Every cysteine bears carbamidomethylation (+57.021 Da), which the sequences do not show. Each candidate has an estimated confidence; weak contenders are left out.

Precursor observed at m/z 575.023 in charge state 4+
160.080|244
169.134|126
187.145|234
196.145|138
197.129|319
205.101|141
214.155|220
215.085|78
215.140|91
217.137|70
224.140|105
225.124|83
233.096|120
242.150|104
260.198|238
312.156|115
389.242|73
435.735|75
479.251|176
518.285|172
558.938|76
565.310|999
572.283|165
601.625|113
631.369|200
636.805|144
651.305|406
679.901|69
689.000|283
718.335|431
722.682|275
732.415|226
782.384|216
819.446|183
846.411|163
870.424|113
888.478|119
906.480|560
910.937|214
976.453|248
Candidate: MTIMEQKYEGEYRYVNSR
ID confidence: confident
Mods: none
Chemical formula: C99H153N27O32S2
Theoretical neutral mass: 2296.0616 Da
Matched intensity: 38%
Bond coverage: 10 of 17
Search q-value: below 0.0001
Source protein: ATP-binding cassette sub-family D member 3 (Abcd3, P55096)
Protein positions: 254-271
Taxon: Mus musculus
Precursor neutral mass: 2296.063 Da
Peak identities: [(205.10, "a2"), (215.09, "b2-H2O"), (233.10, "b2"), (479.25, "y7++"), (572.28, "y9++"), (636.81, "y10++"), (651.31, "y15+++"), (689.00, "y16+++"), (718.34, "y11++"), (722.68, "y17+++"), (782.38, "y12++"), (846.41, "y13++"), (910.94, "y14++"), (976.45, "y15++")]

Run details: Species: Mus musculus. Proteins extracted in 4% SDS, acetone precipitated, reduced/alkylated, LysC/trypsin digested, SDB-RPS StageTip desalted; Easy nLC 1000 with 50 cm C18 column, 240 min gradient, Q Exactive Plus DDA top10 HCD; MaxQuant LFQ. Sample conditions: material: primary hepatocytes; genotype: liver-specific Cluh knockout. The peptides come from proteins digested with trypsin. These are HCD spectra.